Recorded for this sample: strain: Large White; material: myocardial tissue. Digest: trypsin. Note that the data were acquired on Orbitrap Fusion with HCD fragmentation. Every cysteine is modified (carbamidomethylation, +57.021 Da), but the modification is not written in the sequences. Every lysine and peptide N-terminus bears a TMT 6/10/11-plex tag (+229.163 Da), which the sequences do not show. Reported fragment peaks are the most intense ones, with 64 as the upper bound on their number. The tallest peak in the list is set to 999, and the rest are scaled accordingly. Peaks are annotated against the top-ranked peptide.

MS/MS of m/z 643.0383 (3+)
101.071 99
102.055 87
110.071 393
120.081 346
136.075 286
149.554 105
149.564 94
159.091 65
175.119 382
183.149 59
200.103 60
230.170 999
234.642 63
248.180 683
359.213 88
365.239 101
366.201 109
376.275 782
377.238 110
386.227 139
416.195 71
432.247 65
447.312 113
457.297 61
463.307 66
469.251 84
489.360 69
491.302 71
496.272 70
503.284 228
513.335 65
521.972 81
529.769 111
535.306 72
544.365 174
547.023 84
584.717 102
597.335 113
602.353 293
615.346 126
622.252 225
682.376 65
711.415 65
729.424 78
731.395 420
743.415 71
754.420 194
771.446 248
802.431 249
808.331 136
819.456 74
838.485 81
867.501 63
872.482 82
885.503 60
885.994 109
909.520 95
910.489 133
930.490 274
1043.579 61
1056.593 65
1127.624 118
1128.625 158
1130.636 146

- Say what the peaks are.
  y1 175.12 | y6 771.45 | y6(2+) 386.23 | b2 432.25 | b3 503.28 | b4 602.35 | b5 731.40 | b6 802.43 | b7 930.49 | b8 1043.58 | y6-NH3 754.42 | y7-NH3 867.50 | int. PETLR 597.34 | immonium Q 101.07 | immonium E 102.06 | cleaved tag 230.17

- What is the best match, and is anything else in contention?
    MAAVEAQLLPETLRR | secure, 99%